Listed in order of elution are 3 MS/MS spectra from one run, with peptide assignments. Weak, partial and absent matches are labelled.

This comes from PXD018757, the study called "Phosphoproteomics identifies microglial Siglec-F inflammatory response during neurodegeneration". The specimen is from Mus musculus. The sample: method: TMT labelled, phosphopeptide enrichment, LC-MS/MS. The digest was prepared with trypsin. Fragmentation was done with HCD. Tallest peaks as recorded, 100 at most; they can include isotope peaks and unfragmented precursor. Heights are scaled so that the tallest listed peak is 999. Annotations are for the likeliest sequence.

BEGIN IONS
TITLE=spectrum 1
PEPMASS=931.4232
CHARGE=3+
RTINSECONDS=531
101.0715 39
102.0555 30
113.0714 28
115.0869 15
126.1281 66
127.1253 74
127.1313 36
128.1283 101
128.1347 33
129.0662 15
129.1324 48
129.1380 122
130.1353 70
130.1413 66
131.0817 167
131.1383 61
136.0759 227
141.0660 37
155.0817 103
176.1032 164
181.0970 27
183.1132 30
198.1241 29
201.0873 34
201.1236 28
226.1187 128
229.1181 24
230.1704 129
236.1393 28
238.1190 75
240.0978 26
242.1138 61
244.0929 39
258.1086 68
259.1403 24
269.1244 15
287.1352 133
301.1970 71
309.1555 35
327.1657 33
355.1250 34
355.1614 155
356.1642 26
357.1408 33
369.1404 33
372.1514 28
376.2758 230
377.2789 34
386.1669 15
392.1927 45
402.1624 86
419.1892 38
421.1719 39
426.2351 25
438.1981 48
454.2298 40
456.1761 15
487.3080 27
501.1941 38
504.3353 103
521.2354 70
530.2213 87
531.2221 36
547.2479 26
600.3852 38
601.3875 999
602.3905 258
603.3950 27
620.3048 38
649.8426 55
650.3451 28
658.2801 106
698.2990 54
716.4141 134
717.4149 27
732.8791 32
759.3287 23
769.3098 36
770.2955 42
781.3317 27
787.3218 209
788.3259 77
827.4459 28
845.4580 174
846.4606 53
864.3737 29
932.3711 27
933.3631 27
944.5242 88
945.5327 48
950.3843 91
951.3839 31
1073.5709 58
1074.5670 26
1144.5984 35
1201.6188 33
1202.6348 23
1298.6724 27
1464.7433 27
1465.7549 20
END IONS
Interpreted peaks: none
Candidates, best first: unassigned

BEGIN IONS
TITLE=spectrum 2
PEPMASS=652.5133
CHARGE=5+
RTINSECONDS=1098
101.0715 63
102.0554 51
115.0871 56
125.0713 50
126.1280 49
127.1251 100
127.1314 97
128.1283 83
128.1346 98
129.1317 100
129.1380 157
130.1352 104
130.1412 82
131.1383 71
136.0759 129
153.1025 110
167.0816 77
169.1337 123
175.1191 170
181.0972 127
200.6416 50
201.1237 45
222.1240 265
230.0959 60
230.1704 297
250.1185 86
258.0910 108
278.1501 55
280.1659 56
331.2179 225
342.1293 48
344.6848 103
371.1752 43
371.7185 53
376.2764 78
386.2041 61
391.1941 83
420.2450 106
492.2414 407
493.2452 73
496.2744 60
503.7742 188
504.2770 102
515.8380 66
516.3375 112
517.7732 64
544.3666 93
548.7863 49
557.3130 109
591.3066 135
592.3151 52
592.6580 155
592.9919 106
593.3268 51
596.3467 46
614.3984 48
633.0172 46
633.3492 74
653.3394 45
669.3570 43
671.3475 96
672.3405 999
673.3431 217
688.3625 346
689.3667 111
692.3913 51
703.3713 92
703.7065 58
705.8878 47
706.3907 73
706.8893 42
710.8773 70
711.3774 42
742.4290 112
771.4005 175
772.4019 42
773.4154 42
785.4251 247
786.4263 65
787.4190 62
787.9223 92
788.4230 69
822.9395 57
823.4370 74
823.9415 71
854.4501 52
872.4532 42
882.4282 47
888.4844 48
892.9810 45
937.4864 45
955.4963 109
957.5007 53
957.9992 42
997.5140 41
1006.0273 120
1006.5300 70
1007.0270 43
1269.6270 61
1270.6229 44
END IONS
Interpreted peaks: 101.07 [imm. Q]; 102.06 [imm. E]; 126.13 [reporter ion]; 127.13 [reporter ion]; 127.13 [reporter ion]; 128.13 [reporter ion]; 128.13 [reporter ion]; 129.13 [reporter ion]; 129.14 [reporter ion]; 130.14 [reporter ion]; 130.14 [reporter ion]; 131.14 [reporter ion]; 175.12 [y1]; 201.12 [internal IS]; 230.10 [internal PC(+57.02)-CO]; 230.17 [whole tag]; 258.09 [internal PC(+57.02)]; 331.22 [b1]; 342.13 [internal PED]; 344.68 [y6++]; 371.18 [internal PC(+57.02)L]; 386.20 [y7-H3PO4++]; 391.19 [y3]; 492.24 [y4]; 493.25 [y4 iso1]; 516.34 [internal GTK(+229.16)]; 557.31 [b3]; 591.31 [y5]; 592.32 [y5 iso1]; 672.34 [b4]; 673.34 [b4 iso1]; 688.36 [y6]; 689.37 [y6 iso1]; 742.43 [internal PEGTK(+229.16)]; 771.40 [y7-H3PO4]; 772.40 [y7-H3PO4 iso1]; 785.43 [b5]; 786.43 [b5 iso1]; 854.45 [b6-H2O]; 872.45 [b6]; 892.98 [y14-H3PO4++]; 955.50 [b7-H3PO4]; 957.50 [y15-H3PO4++]; 958.00 [y15-H3PO4++ iso1]; 1006.03 [y16-H3PO4++]; 1006.53 [y16-H3PO4++ iso1]; 1007.03 [y16-H3PO4++ iso2]; 1269.63 [y11-H3PO4]; 1270.62 [y11-H3PO4 iso1]
Candidates, best first:
#1 (+229.16)-TPEDIST(+79.97)PPEGTK(+229.16)PC(+57.02)LQT(+79.97)PVTSER - almost certain
Modifications: a TMT 6/10/11-plex tag on the N-terminus, phosphorylation on T7, a TMT 6/10/11-plex tag on K13, carbamidomethylation on C15 and phosphorylation on T18
Molecular formula: C127[13C]8H224N32[15N]2O52P2S
Bond coverage: 10 of 23

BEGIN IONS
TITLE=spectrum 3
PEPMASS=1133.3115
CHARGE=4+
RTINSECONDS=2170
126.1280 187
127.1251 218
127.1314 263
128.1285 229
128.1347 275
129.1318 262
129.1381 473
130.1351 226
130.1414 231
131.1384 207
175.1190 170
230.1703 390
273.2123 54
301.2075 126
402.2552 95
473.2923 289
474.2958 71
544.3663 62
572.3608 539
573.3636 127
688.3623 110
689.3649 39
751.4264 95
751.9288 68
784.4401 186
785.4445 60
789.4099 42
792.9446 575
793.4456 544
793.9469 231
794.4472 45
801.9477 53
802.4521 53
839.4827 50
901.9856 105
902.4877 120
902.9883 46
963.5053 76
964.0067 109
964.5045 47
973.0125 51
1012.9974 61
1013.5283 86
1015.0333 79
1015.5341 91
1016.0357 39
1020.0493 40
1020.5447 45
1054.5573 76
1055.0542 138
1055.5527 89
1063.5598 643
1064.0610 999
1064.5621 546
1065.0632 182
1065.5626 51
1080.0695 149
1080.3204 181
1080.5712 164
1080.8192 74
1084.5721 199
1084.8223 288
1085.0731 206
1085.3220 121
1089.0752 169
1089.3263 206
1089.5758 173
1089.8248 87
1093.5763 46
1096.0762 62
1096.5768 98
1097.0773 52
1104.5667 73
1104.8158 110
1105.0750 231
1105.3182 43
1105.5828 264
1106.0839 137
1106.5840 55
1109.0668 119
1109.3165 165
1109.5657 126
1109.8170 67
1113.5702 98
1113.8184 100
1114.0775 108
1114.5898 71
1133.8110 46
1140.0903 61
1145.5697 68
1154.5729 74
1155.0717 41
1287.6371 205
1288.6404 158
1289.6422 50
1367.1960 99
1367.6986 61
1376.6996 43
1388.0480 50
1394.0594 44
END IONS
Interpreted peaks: 126.13 [reporter ion]; 127.13 [reporter ion]; 127.13 [reporter ion]; 128.13 [reporter ion]; 128.13 [reporter ion]; 129.13 [reporter ion]; 129.14 [reporter ion]; 130.14 [reporter ion]; 130.14 [reporter ion]; 131.14 [reporter ion]; 175.12 [y1]; 230.17 [whole tag]; 273.21 [a1]; 301.21 [b1]; 402.26 [b2]; 473.29 [b3]; 474.30 [b3 iso1]; 544.37 [a4]; 572.36 [b4]; 573.36 [b4 iso1]; 688.36 [y6]; 689.36 [y6 iso1]; 751.43 [b10++]; 751.93 [b10++ iso1]; 784.44 [b6]; 785.44 [b6 iso1]; 789.41 [y7]; 792.94 [b11-H3PO4++]; 793.45 [b11-H3PO4++ iso1]; 793.95 [b11-H3PO4++ iso2]; 794.45 [b11-H3PO4++ iso3]; 839.48 [internal PPEGTK(+229.16)]; 901.99 [y14++]; 902.49 [y14++ iso1]; 902.99 [y14++ iso2]; 963.51 [b14-H3PO4++]; 964.01 [b14-H3PO4++ iso1]; 964.50 [b14-H3PO4++ iso2]; 1013.53 [y9-NH3]; 1015.03 [y16++]; 1015.53 [y16++ iso1]; 1016.04 [y16++ iso2]; 1020.05 [b15-H3PO4++]; 1020.54 [b15-H3PO4++ iso1]; 1054.56 [y17-H2O++]; 1055.05 [y17-NH3++]; 1055.55 [y17-NH3++ iso1]; 1063.56 [y17++]; 1064.06 [y17++ iso1]; 1064.56 [y17++ iso2]; 1065.06 [y17++ iso3]; 1105.08 [y18-H3PO4++]; 1105.58 [y18-H3PO4++ iso1]; 1106.08 [y18-H3PO4++ iso2]; 1106.58 [y18-H3PO4++ iso3]; 1287.64 [y11]; 1288.64 [y11 iso1]; 1289.64 [y11 iso2]
Candidates, best first:
#1 (+229.16)-ATAVPDSLC(+57.02)K(+229.16)T(+79.97)PEDIST(+79.97)PPEGTK(+229.16)PC(+57.02)LQTPVTSER - highly likely
#2 (+229.16)-ATAVPDSLC(+57.02)K(+229.16)T(+79.97)PEDIS(+79.97)TPPEGTK(+229.16)PC(+57.02)LQTPVTSER - less likely
Positional isomers that this scan does not fully resolve.
Modifications: a TMT 6/10/11-plex tag on the N-terminus, carbamidomethylation on C9, a TMT 6/10/11-plex tag on K10, phosphorylation on T11, phosphorylation on T17, a TMT 6/10/11-plex tag on K23 and carbamidomethylation on C25
Molecular formula: C179[13C]12H318N45[15N]3O69P2S2
Bond coverage: 13 of 33